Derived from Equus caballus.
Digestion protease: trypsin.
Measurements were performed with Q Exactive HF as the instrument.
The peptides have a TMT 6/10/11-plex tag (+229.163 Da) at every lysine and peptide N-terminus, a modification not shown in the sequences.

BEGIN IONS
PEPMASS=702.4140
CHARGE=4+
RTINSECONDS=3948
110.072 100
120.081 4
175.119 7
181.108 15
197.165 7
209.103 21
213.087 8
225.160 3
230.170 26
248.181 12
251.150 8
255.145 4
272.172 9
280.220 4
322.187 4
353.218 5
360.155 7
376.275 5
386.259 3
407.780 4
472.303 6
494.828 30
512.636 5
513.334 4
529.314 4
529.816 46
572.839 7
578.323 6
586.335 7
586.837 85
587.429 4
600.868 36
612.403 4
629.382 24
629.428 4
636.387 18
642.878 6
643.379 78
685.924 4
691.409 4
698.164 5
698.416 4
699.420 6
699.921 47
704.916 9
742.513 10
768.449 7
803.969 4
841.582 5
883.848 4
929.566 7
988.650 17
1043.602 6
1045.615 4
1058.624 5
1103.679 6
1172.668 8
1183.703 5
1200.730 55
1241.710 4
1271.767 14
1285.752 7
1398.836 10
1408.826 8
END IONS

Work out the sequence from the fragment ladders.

The neutral mass is 2805.627 Da for the 4+ precursor at m/z 702.4140.

y ions in order from the C-terminus, measured from water plus a proton (19.018):
y1 175.119: +156.101 = R
y2 272.172: +97.053 = P
y3 629.428: +357.256 = K(+229.16)
y4 742.513: +113.085 = L/I
y5 841.582: +99.069 = V
y6 988.650: +147.068 = F
y7 1103.679: +115.029 = D
y8 1200.730: +97.051 = P
y9 1271.767: +71.037 = A
y10 1408.826: +137.059 = H
Step from the last y ion to MH+: 1397.81 = an unread stretch

Stepping through the b ions from the N-terminus, beginning from a proton (1.007):
b1 587.429: +586.422 = K(+229.16) with the terminal +229.16
b? 1058.624: +471.195 = an unread stretch
b? 1172.668: +114.044 = N
b? 1285.752: +113.084 = L/I
b? 1398.836: +113.084 = L/I

From these steps alone: K[471.195 Da]NLLHAPDFVLKPR. Leu and Ile weigh the same, so both are written L.

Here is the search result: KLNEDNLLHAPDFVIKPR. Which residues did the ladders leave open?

471.195 Da is LNED, whose residues add up to 471.197.
Whole peptide: calculated 2805.647 Da, measured 2805.627.

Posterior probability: 99%
Identified fragments: {"immonium H": 110.072, "b6++": 586.837, "b7++": 643.379, "y8": 1200.730, "b8++": 699.921, "b5++": 529.816, "y8++": 600.868, "y6++": 494.828, "cleaved tag": 230.170, "int HA": 209.103, "y9++": 636.387, "y6": 988.650, "int HA-CO": 181.108, "y9": 1271.767, "b8": 1398.836, "y4": 742.513, "y2": 272.172, "y10++": 704.916, "b6": 1172.668, "y10": 1408.826, "int PD": 213.087, "int LH": 251.150, "b9++": 768.449, "b7": 1285.752, "y1": 175.119, "int PDFVIK": 929.566, "int PDF": 360.155, "y7": 1103.679, "b4++": 472.303, "b6-NH3++": 578.323, "b5": 1058.624, "y8-NH3": 1183.703, "precursor-NH3++++": 698.164, "y5": 841.582, "b9+++": 512.636, "b3++": 407.780, "immonium F": 120.081, "b8-NH3++": 691.409, "y2-NH3": 255.145, "b10++": 803.969, "b1": 587.429, "int LHA": 322.187, "precursor-NH3++++ isotope": 698.416, "y3-NH3": 612.403, "y3": 629.428}